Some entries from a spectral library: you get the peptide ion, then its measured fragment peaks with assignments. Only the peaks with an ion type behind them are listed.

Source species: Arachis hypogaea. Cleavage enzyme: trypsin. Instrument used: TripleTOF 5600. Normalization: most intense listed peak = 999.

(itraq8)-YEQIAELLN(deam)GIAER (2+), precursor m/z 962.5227
(136.076,22) Y immonium
(175.119,30) y1
(440.274,19) a1
(468.270,52) b1
(528.277,15) y5-NH3
(545.305,239) y5
(597.327,46) b2
(660.334,79) y6
(725.367,53) b3
(773.403,20) y7
(886.482,16) y8
(909.487,19) b5
(953.502,19) parent-H2O²⁺
(1038.551,23) b6
(1199.643,23) y11
(1264.726,18) b8
(1327.737,20) y12
(1379.732,24) b9
(1439.727,16) y13-NH3
(1456.746,18) y13
(1924.028,999) parent
Probability correct: 0.99